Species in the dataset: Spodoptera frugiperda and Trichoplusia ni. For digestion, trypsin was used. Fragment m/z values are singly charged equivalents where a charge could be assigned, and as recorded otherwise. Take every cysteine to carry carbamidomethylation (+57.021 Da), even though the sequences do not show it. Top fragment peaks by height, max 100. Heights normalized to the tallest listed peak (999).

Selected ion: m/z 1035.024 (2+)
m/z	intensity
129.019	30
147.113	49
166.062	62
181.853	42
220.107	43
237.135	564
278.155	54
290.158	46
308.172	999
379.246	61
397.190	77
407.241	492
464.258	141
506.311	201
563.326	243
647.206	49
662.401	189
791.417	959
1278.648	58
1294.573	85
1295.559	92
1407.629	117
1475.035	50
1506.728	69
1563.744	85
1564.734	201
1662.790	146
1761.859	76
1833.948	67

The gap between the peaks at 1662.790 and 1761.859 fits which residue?
Observed difference: 99.069. Matching residue: valine (V). Residue mass: 99.068.

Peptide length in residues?
Its length is 20 residues.

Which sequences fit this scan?
VHAVVGVLGDDTDPMVSVMK - 99%

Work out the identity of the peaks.
- y1, 147.113
- y2, 278.155
- y4, 464.258
- y7, 791.417
- y12, 1294.573
- y13, 1407.629
- y15, 1563.744
- y16, 1662.790
- y17, 1761.859
- b2, 237.135
- b3, 308.172
- b4, 407.241
- b5, 506.311
- b6, 563.326
- b7, 662.401
- b13, 1278.648
- b15, 1506.728
- b3-H2O, 290.158
- a4, 379.246

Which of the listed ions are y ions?
y1, y2, y4, y7, y12, y13, y15, y16 and y17.